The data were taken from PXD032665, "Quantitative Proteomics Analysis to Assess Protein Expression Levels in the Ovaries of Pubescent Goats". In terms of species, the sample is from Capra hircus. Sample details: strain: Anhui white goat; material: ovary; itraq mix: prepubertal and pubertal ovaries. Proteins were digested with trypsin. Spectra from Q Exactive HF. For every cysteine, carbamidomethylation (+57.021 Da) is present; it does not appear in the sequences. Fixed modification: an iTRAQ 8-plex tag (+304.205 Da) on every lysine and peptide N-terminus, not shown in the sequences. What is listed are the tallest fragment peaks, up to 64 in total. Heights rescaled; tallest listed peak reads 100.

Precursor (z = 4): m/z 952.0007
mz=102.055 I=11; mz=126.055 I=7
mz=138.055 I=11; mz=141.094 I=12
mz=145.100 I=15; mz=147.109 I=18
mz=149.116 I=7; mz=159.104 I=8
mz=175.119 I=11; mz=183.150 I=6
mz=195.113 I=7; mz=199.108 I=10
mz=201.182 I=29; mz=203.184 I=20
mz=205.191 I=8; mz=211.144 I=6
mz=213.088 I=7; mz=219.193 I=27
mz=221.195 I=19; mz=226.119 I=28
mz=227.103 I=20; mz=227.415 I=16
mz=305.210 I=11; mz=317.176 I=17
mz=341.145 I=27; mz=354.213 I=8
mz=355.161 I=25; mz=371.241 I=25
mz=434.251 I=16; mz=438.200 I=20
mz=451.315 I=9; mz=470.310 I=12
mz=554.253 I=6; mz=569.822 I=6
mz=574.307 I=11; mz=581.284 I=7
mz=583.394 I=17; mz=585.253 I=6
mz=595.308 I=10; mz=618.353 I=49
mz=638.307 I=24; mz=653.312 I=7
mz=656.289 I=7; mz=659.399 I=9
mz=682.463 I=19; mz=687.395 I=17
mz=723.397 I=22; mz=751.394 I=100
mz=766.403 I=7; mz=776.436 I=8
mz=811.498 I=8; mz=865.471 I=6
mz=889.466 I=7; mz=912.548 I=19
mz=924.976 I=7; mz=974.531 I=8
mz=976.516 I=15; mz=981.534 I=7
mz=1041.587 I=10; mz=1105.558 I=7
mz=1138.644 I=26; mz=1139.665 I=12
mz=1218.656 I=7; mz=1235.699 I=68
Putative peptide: EM[Oxidation]GLPQETEAVLDKDM[Oxidation]AAPPETEVIVPVR, 0.99
PTMs: oxidation on M2 and oxidation on M16 | Elemental formula: C151[13C]14H274N40[15N]2O55S2
Explained peaks:
- E immonium, 102.06
- y1+, 175.12
- internal LP-CO, 183.15
- internal PP, 195.11
- internal PE-CO, 199.11
- internal LP, 211.14
- internal PQ, 226.12
- internal PE, 227.10
- whole tag, 305.21
- y3-NH3+, 354.21
- internal PQE, 355.16
- y3+, 371.24
- b1+, 434.25
- y4+, 470.31
- y10++, 569.82
- b2+, 581.28
- y5+, 583.39
- internal PQETE, 585.25
- y11++, 618.35
- b3+, 638.31
- internal PPETEV, 653.31
- internal PQETEA, 656.29
- y6+, 682.46
- b4-CH4SO+, 687.40
- a4+, 723.40
- b4+, 751.39
- internal KDM[Oxidation]A, 766.40
- y7+, 811.50
- y8+, 912.55
- b6+, 976.52
- y9+, 1041.59
- b7+, 1105.56
- y10+, 1138.64
- y11-NH3+, 1218.66
- y11+, 1235.70